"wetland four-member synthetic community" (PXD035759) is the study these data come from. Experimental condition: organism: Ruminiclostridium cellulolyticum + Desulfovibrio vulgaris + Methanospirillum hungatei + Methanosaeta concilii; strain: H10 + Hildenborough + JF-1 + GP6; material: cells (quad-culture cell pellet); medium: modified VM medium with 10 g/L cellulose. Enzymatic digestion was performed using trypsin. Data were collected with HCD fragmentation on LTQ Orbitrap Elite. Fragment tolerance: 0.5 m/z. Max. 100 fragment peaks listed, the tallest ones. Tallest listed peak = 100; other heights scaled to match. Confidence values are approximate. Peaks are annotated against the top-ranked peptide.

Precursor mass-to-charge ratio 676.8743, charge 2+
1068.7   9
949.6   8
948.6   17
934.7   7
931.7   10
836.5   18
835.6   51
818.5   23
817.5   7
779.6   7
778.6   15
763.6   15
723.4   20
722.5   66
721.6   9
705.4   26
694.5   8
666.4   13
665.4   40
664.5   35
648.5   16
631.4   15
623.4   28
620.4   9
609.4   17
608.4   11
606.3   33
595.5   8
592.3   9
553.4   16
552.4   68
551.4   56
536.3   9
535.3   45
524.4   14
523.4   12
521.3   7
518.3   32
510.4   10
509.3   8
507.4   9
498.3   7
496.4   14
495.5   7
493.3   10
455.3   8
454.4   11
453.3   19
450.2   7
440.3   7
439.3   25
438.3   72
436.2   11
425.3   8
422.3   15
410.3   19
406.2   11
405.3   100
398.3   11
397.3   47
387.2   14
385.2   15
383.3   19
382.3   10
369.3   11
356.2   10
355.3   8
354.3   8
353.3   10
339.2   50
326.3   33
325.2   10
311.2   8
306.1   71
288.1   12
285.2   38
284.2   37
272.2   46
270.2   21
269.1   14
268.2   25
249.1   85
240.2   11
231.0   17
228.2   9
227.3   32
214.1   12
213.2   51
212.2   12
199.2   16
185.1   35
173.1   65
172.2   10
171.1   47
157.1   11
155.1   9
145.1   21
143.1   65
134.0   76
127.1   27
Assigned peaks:
| m/z | ion |
|---|---|
| 134.0 | y1+ +D |
| 249.1 | y2+ +D |
| 306.1 | y3+ +G |
| 405.3 | y4+ +V |
| 518.3 | y5+ +I |
| 631.4 | y6+ +I |
| 1068.7 | y11+ |
| 171.1 | b2+ +GI |
| 285.2 | b3+ +N |
| 382.3 | b4+ +P |
| 439.3 | b5+ +G |
| 552.4 | b6+ +L |
| 623.4 | b7+ +A |
| 722.5 | b8+ +V |
| 835.6 | b9+ +I |
| 948.6 | b10+ +I |
| 387.2 | y4-H2O+ |
| 268.2 | b3-NH3+ |
| 422.3 | b5-NH3+ |
| 535.3 | b6-NH3+ |
| 705.4 | b8-NH3+ |
| 817.5 | b9-H2O+ |
| 818.5 | b9-NH3+ |
| 931.7 | b10-NH3+ |
| 143.1 | a2+ |
| 524.4 | a6+ |
| 694.5 | a8+ |
| 406.2 | y4+ iso1 |
| 440.3 | b5+ iso1 |
| 536.3 | b6-NH3+ iso1 |
| 553.4 | b6+ iso1 |
| 723.4 | b8+ iso1 |
| 836.5 | b9+ iso1 |
| 949.6 | b10+ iso1 |
Sequences that fit:
- GINPGLAVIIVGDD | 99%
Elemental formula: C60H101N15O20
Calculated mass: 1351.7347 Da
Precursor mass error: -0.5 ppm
Backbone bonds with an ion: 12 of 13
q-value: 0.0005
Residues whose order the peaks leave open: G1-I2